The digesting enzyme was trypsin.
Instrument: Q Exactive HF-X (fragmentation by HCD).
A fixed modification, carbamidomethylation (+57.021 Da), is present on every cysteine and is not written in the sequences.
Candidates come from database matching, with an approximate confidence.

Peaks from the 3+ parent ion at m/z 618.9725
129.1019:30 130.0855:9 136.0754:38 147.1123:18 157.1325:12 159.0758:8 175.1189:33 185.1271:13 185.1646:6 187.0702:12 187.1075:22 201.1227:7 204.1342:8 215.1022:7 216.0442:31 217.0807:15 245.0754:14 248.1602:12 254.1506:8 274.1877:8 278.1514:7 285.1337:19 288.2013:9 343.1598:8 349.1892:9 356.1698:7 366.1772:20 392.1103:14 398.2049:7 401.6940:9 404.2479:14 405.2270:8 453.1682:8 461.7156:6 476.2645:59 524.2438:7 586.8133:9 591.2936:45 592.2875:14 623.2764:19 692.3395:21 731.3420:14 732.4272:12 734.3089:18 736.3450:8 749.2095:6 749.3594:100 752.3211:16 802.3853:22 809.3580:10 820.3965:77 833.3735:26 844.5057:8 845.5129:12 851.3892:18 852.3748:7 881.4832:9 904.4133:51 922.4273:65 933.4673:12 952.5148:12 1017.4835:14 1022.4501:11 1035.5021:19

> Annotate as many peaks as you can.
175.1189: y1, 274.1877: y2, 405.2270: y3, 476.2645: y4, 591.2936: y5, 692.3395: y6, 749.3594: y7, 820.3965: y8, 187.0702: b2, 623.2764: b6, 752.3211: b7, 851.3892: b8, 922.4273: b9, 461.7156: b9++, 1035.5021: b10, 731.3420: y7-H2O, 366.1772: y7-H2O++, 802.3853: y8-H2O, 401.6940: y8-H2O++, 734.3089: b7-H2O, 833.3735: b8-H2O, 904.4133: b9-H2O, 159.0758: a2, 157.1325: AL-CO internal, 185.1271: AL internal, 217.0807: TD internal

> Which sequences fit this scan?
EGIGEHEVALAGTDAMVR
P(correct): 0.99

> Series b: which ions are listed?
b2, b6, b7, b8, b9 and b10.

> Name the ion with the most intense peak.
m/z 749.3594: y7, the last 7 residues (GTDAMVR), charge 1+.

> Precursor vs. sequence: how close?
Computed m/z 618.9720, giving +0.8 ppm error.